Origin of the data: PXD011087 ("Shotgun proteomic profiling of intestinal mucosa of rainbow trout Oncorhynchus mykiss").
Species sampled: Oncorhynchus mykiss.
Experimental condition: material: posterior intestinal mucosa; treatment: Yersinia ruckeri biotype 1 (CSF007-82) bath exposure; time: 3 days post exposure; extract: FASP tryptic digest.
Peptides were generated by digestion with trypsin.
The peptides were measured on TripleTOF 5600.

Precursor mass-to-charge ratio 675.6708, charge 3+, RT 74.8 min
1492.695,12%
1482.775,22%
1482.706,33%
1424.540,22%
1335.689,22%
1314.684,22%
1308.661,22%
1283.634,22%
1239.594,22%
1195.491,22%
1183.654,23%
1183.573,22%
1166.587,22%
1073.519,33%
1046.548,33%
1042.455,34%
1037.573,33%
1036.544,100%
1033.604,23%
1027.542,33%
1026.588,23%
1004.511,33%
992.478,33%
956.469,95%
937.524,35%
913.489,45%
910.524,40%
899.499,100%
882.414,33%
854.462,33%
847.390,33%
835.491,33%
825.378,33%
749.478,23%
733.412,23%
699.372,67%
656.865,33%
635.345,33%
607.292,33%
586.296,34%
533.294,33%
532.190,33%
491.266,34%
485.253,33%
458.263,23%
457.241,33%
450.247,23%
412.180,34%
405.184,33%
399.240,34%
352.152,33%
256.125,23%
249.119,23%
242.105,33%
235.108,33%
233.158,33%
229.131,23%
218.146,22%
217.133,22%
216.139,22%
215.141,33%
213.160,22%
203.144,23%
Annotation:
457.241 → y3+ +FYK
586.296 → y4+ +E
699.372 → y5+ +L
899.499 → y7+ +SL
450.247 → y7++
1036.544 → y8+ +H
1335.689 → y11+ +DAL
1482.775 → y12+ +F
956.469 → y16++
Potential peptides: {"IGDQEFDALHSLLEFYK": "99%"}
Molecular formula: C94H137N21O29 | Calculated mass: 2023.9891 Da | Precursor error: +0.7 ppm | Cleavages seen: 8 of 16 | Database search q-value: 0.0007 | Residues whose order the peaks leave open: G2-E5, D7-L9, S11-L12, F15-K17